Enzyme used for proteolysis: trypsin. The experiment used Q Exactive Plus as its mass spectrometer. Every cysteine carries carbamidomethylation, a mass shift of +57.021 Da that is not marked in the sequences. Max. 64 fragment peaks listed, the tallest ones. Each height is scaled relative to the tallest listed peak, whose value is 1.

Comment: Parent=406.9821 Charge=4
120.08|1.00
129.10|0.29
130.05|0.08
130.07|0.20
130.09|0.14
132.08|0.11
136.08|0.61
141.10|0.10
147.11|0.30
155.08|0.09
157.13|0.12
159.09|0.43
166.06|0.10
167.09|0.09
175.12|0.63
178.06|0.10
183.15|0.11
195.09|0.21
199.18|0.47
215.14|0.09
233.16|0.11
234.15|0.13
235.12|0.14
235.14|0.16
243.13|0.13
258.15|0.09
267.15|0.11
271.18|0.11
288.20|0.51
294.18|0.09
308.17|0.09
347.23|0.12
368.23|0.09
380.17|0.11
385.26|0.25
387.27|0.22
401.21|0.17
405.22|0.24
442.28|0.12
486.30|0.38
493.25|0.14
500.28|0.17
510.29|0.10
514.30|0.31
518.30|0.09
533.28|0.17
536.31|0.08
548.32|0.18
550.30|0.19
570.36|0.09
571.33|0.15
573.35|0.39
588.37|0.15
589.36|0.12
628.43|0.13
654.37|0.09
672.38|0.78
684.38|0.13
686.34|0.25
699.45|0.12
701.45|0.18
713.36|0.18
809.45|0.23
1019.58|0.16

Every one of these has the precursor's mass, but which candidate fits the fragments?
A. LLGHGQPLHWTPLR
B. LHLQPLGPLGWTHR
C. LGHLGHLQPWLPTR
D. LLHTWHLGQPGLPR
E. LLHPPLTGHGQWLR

LLGHGQPLHWTPLR, candidate A. Counting the matched b and y ions gives 9 for A, 1 for B, 4 for C, 3 for D and 2 for E.

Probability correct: 0.99
Ion assignments: 159.09 -> immonium W; 175.12 -> y1; 199.18 -> a2; 235.14 -> y4-NH3^2; 271.18 -> y2-NH3; 288.20 -> y2; 308.17 -> internal LGH; 368.23 -> y3-NH3; 380.17 -> internal GHGQ; 385.26 -> y3; 405.22 -> y6^2; 486.30 -> y4; 510.29 -> y8^2; 654.37 -> y5-H2O; 672.38 -> y5; 809.45 -> y6; 1019.58 -> y8
Likely interfering peptide: KQSGLQWVLR (3+, m/z 405.57): 387.27 -> y3; 401.21 -> b4; 514.30 -> b5; 573.35 -> y4